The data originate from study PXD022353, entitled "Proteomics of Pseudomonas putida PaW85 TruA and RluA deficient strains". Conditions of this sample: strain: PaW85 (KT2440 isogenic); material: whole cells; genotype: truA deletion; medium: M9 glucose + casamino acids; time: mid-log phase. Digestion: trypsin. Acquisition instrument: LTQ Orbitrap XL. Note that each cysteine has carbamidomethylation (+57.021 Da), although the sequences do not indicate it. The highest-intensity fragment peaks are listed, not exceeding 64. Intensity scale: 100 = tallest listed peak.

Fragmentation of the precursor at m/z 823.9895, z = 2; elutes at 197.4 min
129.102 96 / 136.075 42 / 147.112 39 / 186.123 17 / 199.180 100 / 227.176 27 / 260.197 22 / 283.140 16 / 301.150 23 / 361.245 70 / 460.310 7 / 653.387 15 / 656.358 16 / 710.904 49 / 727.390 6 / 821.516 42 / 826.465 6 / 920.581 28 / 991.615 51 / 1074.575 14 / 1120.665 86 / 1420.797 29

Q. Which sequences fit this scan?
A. {"LIDGKEAVTFLVTIK": 0.99}

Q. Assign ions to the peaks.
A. y1-H2O at 129.10; y1 at 147.11; internal GK at 186.12; a2 at 199.18; b2 at 227.18; y2 at 260.20; internal DGK at 301.15; y3 at 361.25; y4 at 460.31; y12^2+ at 653.39; b6 at 656.36; y13^2+ at 710.90; b7 at 727.39; y7 at 821.52; b8 at 826.47; y8 at 920.58; y9 at 991.62; b10 at 1074.58; y10 at 1120.67; y13 at 1420.80

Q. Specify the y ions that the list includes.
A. y1, y2, y3, y4, y7, y8, y9, y10, y12 and y13.

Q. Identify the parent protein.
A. Dihydrolipoyllysine-residue succinyltransferase component of 2-oxoglutarate dehydrogenase complex (sucB, P31051), residues 31 to 45; it is shared, with other genes numbering 14.